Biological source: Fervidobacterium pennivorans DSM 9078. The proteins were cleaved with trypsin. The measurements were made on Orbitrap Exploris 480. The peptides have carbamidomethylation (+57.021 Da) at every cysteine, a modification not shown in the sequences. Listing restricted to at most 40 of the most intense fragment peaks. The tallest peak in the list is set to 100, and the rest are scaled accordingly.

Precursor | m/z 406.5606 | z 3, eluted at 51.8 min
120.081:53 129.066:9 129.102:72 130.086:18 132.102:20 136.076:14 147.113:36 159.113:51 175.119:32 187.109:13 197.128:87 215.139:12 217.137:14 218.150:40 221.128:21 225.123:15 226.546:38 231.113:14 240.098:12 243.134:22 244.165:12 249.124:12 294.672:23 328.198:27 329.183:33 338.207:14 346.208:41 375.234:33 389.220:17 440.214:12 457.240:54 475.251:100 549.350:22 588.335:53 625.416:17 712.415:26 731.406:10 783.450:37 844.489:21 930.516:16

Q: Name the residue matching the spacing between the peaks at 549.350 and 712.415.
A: That is a gap of 163.065, so it matches tyrosine (Y) (residue mass 163.063).

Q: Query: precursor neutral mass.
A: 1216.660 Da, calculated as (m/z − 1.00728) × 3.

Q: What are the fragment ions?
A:
175.12 → y1 +R
549.35 → y4 +FVK
712.42 → y5 +Y
783.45 → y6 +A
930.52 → y7 +F
187.11 → b2 +VS
159.11 → a2
120.08 → immonium F
136.08 → immonium Y

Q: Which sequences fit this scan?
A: {"VSTFAYFVKR": 0.99}